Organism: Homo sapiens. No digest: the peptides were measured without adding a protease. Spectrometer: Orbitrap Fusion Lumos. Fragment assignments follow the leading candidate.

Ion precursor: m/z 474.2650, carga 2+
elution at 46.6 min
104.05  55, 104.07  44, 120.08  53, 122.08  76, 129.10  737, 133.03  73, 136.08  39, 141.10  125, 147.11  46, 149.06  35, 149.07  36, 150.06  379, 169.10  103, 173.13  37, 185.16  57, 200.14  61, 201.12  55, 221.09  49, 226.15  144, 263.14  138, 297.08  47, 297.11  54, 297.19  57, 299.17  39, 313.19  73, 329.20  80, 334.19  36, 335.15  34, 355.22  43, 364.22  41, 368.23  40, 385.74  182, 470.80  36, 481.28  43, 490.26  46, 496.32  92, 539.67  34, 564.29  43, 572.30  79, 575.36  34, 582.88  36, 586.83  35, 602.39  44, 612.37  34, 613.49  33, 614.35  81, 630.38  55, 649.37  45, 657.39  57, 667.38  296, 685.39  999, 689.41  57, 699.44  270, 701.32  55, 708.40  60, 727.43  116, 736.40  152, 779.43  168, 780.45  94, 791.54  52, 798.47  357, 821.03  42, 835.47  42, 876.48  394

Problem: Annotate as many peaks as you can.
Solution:
| m/z | ion |
|---|---|
| 150.06 | y1 +M |
| 263.14 | y2 +I |
| 779.43 | y7 |
| 876.48 | y8 +P |
| 169.10 | b2 +AP |
| 572.30 | b6 |
| 685.39 | b7 +L |
| 798.47 | b8 +I |
| 667.38 | b7-H2O |
| 334.19 | b7-H2O 2+ |
| 141.10 | a2 |
| 657.39 | a7 |
| 173.13 | internal-SL-CO |
| 201.12 | internal-SL |
| 313.19 | internal-PSK |
| 614.35 | internal-PSKTSL |
| 104.05 | Imm-M |

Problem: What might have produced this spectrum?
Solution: APSKTSLIM
P(correct): 0.99